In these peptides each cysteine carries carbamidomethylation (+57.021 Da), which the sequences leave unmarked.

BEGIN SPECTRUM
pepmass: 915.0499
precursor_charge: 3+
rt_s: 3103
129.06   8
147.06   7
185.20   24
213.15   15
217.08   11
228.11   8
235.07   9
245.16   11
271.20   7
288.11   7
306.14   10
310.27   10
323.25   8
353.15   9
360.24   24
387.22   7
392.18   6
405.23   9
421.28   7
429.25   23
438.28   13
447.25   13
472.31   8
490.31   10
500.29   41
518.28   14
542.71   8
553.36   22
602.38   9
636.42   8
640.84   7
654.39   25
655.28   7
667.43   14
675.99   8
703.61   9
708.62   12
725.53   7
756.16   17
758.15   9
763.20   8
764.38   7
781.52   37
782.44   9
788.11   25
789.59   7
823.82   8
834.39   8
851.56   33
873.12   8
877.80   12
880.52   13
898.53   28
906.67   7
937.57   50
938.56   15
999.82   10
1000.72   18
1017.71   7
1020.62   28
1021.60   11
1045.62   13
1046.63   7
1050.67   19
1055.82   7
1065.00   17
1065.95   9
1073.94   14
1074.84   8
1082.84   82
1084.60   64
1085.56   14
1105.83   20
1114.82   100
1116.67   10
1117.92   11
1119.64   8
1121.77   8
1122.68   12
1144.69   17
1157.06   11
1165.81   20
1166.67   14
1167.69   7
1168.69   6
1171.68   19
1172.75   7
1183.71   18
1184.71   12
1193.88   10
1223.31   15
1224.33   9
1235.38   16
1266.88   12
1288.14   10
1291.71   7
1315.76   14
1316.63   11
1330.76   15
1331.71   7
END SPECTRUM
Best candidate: IGGADSDEDEDDEDLYSIRDEQEK (highly likely)
Mass error: +0.5 ppm
Bonds covered: 9 of 23
Source protein: Protein phosphatase 2C domain-containing protein (TGME49_202610, S8GEE0)
Location: 429-452
Protein's organism: Toxoplasma gondii
Observed mass: 2742.128 Da
Residues whose order the peaks leave open: S6-E8, D9-D12, E13-D14, L15-D20, E21-E23
Marked peaks:
y(1)-H2O	129.06
y(1)	147.06
b(3)	228.11
a(4)	271.20
y(3)-NH3	387.22
y(10) 2+	640.84
y(12) 2+	763.20
y(14) 2+ or y(23) 3+	877.80
y(16) 2+	999.82
b(20) 2+	1105.83
y(19) 2+	1165.81
y(20) 2+	1223.31
y(23) 2+	1315.76

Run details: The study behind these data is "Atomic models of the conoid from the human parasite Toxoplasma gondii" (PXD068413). The sample comes from Toxoplasma gondii. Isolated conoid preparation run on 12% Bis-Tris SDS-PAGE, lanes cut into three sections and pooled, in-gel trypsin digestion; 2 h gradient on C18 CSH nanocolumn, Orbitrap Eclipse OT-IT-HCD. The sample was digested using trypsin. Instrument for these spectra: Orbitrap Eclipse. Fragments were measured at unit resolution, so match them within 0.5 m/z.